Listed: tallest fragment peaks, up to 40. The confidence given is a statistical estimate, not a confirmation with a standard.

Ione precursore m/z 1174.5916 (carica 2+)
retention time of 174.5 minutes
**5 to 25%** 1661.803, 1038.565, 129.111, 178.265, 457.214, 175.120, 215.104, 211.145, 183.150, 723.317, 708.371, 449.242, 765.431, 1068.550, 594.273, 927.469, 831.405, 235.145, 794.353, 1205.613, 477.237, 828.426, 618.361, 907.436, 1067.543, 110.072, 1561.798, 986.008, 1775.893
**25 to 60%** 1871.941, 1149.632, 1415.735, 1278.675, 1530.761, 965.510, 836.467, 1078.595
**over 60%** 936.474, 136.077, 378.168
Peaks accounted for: 175.120 (y1 +R); 618.361 (y5); 765.431 (y6 +F); 836.467 (y7 +A); 965.510 (y8 +E); 1078.595 (y9 +L); 1149.632 (y10 +A); 1278.675 (y11 +E); 1415.735 (y12 +H); 708.371 (y12++); 1530.761 (y13 +D); 1661.803 (y14 +M); 831.405 (y14++); 1871.941 (y16 +PI); 936.474 (y16++); 986.008 (y17++ +V); 1067.543 (y18++ +Y); 215.104 (b2 +VD); 378.168 (b3 +Y); 477.237 (b4 +V); 927.469 (y16-H2O++); 449.242 (a4); 183.150 (int(PI-CO)); 211.145 (int(PI)); 457.214 (int(PIMD)); 594.273 (int(PIMDH)); 723.317 (int(PIMDHE)); 110.072 (imm. H); 136.077 (imm. Y)
Proposed sequence: VDYVPIMDHEALEAFQTLTR (prob. 99%)
PTMs: none
Calculated mass: 2347.1518 Da
Intensity explained: 86%
Protein: Tryptophan synthase beta chain (trpB, Q2KE82)
Location: 334-353
Precursor neutral mass: 2347.169 Da

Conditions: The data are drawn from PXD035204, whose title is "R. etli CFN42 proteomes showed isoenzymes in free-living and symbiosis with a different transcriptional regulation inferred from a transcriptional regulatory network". Taxon: Rhizobium etli CFN 42. The sample: strain: CFN42; material: bacteroids from root nodules; setting: symbiosis with Phaseolus vulgaris; time: 18 days post-inoculation. The digesting enzyme was trypsin. Fragmentation: HCD; instrument: LTQ.